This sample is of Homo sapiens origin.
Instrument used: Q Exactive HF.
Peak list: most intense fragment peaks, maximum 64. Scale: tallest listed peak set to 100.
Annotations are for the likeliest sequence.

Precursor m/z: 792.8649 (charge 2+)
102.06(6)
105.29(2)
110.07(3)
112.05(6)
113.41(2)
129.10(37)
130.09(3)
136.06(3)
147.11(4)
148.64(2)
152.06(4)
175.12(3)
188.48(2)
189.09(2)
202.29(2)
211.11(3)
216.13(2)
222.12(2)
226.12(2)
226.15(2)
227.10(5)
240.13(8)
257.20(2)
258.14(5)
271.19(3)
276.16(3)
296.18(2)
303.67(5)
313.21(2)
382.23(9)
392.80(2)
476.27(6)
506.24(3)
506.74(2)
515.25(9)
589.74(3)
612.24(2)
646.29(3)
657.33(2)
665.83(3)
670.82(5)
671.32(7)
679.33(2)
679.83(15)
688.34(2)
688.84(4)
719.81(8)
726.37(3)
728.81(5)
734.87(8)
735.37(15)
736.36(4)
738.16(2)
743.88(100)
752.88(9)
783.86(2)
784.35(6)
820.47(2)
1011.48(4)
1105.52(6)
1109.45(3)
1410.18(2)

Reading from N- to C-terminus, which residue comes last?
K, lysine.

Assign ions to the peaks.
y1	147.11
y2	276.16
y4	476.27
y10	1105.52
b2	313.21
b9	1109.45
b12^2	719.81
y1-H2O	129.10
y1-NH3	130.09
y2-H2O	258.14
y12-H3PO4^2	665.83
b2-NH3	296.18
b3-H3PO4	382.23
b9-H3PO4	1011.48
b9-H3PO4^2	506.24
b10-H2O^2	589.74
b11-H2O^2	646.29
b12-H3PO4^2	670.82
prec-H3PO4^2	743.88
prec-H2O^2	783.86
prec-NH3^2	784.35
imm E	102.06
b9-H3PO4^2 isotope	506.74
b12-H3PO4^2 isotope	671.32

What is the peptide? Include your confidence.
RRS(ph)PGLC(cam)SDSLEK
How sure: 98%